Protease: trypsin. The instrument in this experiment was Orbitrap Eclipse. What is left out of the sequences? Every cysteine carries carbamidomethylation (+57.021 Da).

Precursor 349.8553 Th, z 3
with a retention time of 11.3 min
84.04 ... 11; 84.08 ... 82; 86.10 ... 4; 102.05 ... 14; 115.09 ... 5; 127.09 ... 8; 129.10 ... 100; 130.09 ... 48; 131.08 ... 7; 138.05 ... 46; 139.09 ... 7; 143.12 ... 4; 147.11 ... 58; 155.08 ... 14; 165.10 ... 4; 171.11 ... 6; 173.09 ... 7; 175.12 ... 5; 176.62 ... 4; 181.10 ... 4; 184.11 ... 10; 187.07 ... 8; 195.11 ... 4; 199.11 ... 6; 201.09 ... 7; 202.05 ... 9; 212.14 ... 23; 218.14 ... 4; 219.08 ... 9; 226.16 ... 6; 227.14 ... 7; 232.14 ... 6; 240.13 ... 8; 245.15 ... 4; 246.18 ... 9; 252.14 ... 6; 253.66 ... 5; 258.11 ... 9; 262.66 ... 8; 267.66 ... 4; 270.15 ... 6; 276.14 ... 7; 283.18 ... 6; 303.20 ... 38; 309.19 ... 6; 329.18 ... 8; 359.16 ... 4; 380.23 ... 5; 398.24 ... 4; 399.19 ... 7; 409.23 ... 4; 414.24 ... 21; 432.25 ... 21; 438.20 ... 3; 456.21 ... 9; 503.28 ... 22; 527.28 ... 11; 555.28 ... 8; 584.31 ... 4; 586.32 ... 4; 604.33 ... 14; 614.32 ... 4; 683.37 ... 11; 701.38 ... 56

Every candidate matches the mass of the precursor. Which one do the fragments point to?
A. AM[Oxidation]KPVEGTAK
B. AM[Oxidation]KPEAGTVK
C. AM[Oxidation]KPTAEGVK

C

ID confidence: very strong
Peak assignments: y1 = 147.11; y2 = 246.18; y3 = 303.20; y4 = 432.25; y5 = 503.28; y6 = 604.33; y7 = 701.38; b2 = 219.08; y1-H2O = 129.10; y1-NH3 = 130.09; y4-H2O = 414.24; y6-H2O = 586.32; y7-H2O = 683.37; b2-CH4SO = 155.08; b3-CH4SO = 283.18; b4-CH4SO = 380.23; internal PTA-H2O = 252.14; internal AEG = 258.11; internal PTA = 270.15; internal TAEG = 359.16; internal KPTA = 398.24; internal PTAE = 399.19; internal PTAEG = 456.21; internal PTAEGV = 555.28; imm. E-H2O = 84.04; imm. K-NH3 = 84.08; imm. E = 102.05